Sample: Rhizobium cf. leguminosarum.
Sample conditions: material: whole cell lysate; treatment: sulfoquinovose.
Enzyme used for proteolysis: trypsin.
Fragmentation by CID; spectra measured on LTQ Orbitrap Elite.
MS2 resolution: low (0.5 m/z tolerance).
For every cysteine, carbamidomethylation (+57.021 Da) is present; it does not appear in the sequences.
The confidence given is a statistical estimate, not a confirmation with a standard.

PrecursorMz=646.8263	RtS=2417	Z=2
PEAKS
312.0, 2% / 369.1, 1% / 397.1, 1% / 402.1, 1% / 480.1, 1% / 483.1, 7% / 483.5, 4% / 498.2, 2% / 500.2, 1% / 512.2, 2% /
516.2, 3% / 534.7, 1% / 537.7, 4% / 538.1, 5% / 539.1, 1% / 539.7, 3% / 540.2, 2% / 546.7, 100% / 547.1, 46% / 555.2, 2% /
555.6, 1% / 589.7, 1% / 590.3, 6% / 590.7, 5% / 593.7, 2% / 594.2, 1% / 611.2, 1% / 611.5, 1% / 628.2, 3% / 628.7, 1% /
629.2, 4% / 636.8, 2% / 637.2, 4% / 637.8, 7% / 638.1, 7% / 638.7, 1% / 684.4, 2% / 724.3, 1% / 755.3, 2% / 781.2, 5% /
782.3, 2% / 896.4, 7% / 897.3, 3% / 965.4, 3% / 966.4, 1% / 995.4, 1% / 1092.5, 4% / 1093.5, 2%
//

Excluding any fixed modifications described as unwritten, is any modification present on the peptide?
No, none to report.

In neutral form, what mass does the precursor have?
Evaluating 2 × (m/z − 1.00728) gives 1291.638 Da.

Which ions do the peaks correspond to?
538.1: y4
637.2: y5 +V
781.2: y7 +GS
896.4: y8 +D
1092.5: y10 +PV
546.7: y10^2
590.3: y11^2 +S
628.2: a7
637.8: precursor-H2O^2
539.1: y4+i
782.3: y7+i
897.3: y8+i
1093.5: y10+i

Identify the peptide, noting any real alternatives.
ISPVDGSVYAER (confident, 99%)

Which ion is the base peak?
m/z 546.7 is identified as y10^2, representing the last 10 residues (PVDGSVYAER), charge 2+.

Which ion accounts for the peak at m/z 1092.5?
The ion observed at m/z 1092.5 is y10. It represents the last 10 residues (PVDGSVYAER), charge 1+.